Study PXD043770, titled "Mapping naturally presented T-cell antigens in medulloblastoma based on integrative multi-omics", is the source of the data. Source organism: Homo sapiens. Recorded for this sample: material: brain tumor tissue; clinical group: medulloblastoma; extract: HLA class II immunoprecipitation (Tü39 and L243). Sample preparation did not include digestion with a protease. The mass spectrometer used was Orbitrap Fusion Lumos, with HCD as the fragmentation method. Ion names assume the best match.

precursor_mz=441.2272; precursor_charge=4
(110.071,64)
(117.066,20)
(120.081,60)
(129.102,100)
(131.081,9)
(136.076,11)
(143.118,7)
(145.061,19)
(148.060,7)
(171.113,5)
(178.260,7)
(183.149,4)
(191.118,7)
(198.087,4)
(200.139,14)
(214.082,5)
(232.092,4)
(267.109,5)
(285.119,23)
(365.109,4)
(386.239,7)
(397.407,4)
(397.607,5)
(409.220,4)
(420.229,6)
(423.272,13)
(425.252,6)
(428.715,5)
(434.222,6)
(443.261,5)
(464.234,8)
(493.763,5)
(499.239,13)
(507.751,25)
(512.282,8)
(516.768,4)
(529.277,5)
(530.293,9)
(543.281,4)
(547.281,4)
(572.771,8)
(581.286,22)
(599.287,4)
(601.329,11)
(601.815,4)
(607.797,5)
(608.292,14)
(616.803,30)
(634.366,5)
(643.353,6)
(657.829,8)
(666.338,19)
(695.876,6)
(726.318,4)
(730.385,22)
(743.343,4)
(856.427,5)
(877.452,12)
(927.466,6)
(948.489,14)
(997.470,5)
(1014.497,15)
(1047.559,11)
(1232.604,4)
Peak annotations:
mz,ion
110.071,imm(H)
117.066,a2
120.081,imm(F)
143.118,int(VA-CO)
145.061,b2
148.060,y1
171.113,int(VA)
200.139,int(AK)
214.082,b3-H2O
232.092,b3
267.109,y2-H2O
285.119,y2
386.239,int(SAKV)
428.715,y7²⁺
464.234,y8²⁺
499.239,y9-NH3²⁺
507.751,y9²⁺
512.282,b6-H2O
530.293,b6
572.771,y10-NH3²⁺
581.286,y10²⁺
601.329,b7
607.797,y11-H2O²⁺
608.292,y11-NH3²⁺
616.803,y11²⁺
657.829,y12-NH3²⁺
666.338,y12²⁺
726.318,y6-NH3
730.385,y13²⁺
743.343,y6
856.427,y7
927.466,y8
997.470,y9-NH3
1014.497,y9
1232.604,y11
Call: SGSAKVAFSAIRSTNHE, probability 0.99
PTMs: none | Mass error: -0.5 ppm | Intensity explained: 63% | Cleavages seen: 12 of 16 | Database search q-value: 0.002 | From protein: Cerebellin-1 (CBLN1, P23435) | Organism: Homo sapiens | Observed mass: 1760.880 Da | Residues the ladder does not order: S1-G2, R12-N15